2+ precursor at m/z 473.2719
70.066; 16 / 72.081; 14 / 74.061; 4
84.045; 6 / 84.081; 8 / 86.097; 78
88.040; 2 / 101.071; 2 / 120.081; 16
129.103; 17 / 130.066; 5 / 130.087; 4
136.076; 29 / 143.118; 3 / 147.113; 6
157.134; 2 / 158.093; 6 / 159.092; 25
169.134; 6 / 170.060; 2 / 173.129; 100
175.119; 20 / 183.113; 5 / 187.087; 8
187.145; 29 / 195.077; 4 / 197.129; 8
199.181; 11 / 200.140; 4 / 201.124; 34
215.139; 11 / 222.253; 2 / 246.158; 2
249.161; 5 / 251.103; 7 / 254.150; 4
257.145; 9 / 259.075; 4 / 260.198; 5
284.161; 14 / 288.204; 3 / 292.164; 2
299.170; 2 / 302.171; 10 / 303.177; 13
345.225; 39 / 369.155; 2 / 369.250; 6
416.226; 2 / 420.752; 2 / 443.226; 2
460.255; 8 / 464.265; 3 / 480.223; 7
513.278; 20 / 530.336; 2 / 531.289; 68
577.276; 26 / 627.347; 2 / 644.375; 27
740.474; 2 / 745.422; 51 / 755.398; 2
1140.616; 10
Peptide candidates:
- SLTIADGLR (0.99)
Mods: none
Formula: C40H72N12O14
Calculated mass: 944.5291 Da
Error: +0.2 ppm
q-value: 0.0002
Observed mass: 944.529 Da
Order not shown by the fragments: S1-L2
Fragment ions: [(74.06, "T immonium"), (86.10, "L/I immonium"), (88.04, "D immonium"), (158.09, "y1-17"), (173.13, "a2"), (175.12, "y1"), (183.11, "b2-18"), (187.15, "LT-28 internal"), (197.13, "LT-18 internal"), (201.12, "b2"), (215.14, "LT internal"), (257.15, "y5-18^2"), (284.16, "b3-18"), (288.20, "y2"), (302.17, "b3"), (345.23, "y3"), (420.75, "y8-18^2"), (443.23, "y4-17"), (460.26, "y4"), (464.27, "prec-18^2"), (513.28, "y5-18"), (531.29, "y5"), (627.35, "y6-17"), (644.38, "y6"), (745.42, "y7")]

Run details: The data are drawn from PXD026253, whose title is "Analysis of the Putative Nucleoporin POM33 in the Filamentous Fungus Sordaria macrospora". Organism: Sordaria macrospora. Peptides were produced with trypsin as the protease. The instrument used was Q Exactive HF. Fragments with a clear isotope pattern were recalculated as singly charged ions.